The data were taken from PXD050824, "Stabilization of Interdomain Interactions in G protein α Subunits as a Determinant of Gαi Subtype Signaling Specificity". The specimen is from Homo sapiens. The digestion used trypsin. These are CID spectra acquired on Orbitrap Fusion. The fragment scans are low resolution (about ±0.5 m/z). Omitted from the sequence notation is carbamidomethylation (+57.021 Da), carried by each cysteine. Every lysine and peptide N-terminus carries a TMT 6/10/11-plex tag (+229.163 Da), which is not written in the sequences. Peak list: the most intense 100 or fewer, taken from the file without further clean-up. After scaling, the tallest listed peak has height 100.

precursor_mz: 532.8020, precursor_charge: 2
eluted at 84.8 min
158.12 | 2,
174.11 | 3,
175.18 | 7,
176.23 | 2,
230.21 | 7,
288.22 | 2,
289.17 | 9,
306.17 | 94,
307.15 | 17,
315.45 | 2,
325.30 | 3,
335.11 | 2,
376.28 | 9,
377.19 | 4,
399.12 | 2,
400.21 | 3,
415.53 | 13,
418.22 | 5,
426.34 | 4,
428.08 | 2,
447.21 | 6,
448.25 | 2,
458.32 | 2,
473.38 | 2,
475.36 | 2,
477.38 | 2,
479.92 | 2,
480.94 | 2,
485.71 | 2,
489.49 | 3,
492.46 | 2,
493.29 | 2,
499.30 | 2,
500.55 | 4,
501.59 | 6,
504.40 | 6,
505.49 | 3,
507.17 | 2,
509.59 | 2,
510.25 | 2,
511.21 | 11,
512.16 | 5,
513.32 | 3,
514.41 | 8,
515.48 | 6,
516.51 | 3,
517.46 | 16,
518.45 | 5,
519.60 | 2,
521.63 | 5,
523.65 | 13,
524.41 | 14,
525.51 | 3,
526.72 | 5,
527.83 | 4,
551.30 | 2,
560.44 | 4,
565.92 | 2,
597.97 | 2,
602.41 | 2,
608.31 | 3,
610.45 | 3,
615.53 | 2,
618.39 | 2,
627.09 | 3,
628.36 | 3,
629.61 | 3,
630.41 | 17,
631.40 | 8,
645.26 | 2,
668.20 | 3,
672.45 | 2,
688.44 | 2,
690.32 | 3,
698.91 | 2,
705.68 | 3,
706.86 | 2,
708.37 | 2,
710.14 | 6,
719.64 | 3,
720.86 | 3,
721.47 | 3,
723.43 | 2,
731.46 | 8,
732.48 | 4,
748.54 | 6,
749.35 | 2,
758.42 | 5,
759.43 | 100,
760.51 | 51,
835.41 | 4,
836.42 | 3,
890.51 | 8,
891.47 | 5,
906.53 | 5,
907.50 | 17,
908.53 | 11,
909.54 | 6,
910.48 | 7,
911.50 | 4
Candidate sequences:
1. STVLEMR, probability 0.95
PTMs: only the fixed ones
Molecular formula: C42[13C]4H82N11[15N]O14S
Bond coverage: 4 of 6
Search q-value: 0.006
From protein: Kinase D-interacting substrate of 220 kDa (KIDINS220, Q9ULH0)
Residues whose order the peaks leave open: S1-V3
Fragment annotation: b5 (759.43) | y2 (306.17) | b5 isotope (760.51) | b4 (630.41) | b3 (517.46) | p-18(2+) (523.65) | y2-17 or a1 (289.17) | b6 (890.51) | b4 isotope (631.40) | y1 (175.18) | b6 isotope (891.47) | b3 isotope (518.45) | b2-18 (400.21) | b3-18 (499.30)